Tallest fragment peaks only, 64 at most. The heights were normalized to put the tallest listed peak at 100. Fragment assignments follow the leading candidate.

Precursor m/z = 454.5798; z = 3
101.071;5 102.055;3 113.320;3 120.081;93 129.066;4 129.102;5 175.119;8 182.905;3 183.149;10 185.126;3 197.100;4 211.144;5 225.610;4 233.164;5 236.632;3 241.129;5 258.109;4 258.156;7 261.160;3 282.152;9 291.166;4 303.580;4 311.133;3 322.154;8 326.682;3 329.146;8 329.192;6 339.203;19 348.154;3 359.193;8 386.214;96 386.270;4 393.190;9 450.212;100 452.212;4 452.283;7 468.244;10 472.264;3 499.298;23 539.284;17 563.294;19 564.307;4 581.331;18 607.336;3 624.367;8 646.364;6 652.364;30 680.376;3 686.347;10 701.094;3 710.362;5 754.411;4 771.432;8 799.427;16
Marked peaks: immonium Q at 101.071, immonium E at 102.055, immonium F at 120.081, GA internal at 129.066, y(1)+ at 175.119, a(2)+ at 183.149, y(3)++ at 197.100, b(2)+ at 211.144, y(4)++ at 225.610, FL-CO internal at 233.164, QE internal at 258.109, y(2)-CH4SO+ at 258.156, FL internal at 261.160, y(5)++ at 282.152, QEA-H2O internal at 311.133, y(2)+ at 322.154, QEA internal at 329.146, y(3)-CH4SO+ at 329.192, PIQ internal at 339.203, EAF internal at 348.154, y(4)-CH4SO+ at 386.214, y(3)+ at 393.190, y(4)+ at 450.212, b(4)+ at 452.283, PIQE internal at 468.244, y(5)-CH4SO+ at 499.298, PIQEA internal at 539.284, y(5)+ at 563.294, b(5)-NH3+ at 564.307, b(5)+ at 581.331, a(6)+ at 624.367, y(6)-CH4SO+ at 646.364, b(6)+ at 652.364, PIQEAF internal at 686.347, y(6)+ at 710.362, b(7)+ at 799.427
Match: LPIQEAFLGAM[Oxidation]R
P(correct): 0.99
Mods: oxidation on M11; Elemental formula: C61H100N16O17S; Theoretical neutral mass: 1360.7173 Da; Intensity explained: 89%; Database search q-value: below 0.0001; Taxon: Bos taurus; Neutral mass: 1360.718 Da

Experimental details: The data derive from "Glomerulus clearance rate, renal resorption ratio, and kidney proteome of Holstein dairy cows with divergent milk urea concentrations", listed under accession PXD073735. The sample comes from Bos taurus. Recorded for this sample: strain: German Holstein; material: kidney cortex and medulla; medium: total mixed ration, 15% crude protein. Cleavage enzyme: trypsin. Instrument used: Q Exactive HF.